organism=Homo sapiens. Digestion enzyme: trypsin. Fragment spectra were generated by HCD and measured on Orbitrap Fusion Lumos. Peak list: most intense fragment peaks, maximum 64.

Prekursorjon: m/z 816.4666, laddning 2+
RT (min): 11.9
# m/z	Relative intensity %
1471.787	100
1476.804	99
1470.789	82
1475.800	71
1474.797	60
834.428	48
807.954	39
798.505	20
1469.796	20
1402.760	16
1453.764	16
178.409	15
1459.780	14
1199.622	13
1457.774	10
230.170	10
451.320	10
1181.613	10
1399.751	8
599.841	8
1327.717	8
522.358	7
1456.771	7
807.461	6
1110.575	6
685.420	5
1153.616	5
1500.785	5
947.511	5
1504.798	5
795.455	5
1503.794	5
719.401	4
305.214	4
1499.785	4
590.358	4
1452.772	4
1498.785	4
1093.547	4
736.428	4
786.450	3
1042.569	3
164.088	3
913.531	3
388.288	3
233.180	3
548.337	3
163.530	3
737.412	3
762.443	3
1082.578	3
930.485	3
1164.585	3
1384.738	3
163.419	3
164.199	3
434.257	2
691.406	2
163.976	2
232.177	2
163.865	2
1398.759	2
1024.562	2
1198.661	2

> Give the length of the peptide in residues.
8 residues in total.

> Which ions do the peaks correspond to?
intact tag 305.214, b1 434.257, y1 451.320, y2 522.358, b2 590.358, y7++ 599.841, y3 685.420, a3 691.406, b3 719.401, y4 798.505, p-H2O++ 807.461, p-NH3++ 807.954, b4 834.428, y5 913.531, b5-NH3 930.485, b5 947.511, y6-H2O 1024.562, y6 1042.569, a6 1082.578, b6-NH3 1093.547, b6 1110.575, a7 1153.616, b7-NH3 1164.585, b7 1181.613

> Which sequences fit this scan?
(+304.21)-EREDLYAK(+304.21)
Match confidence: confident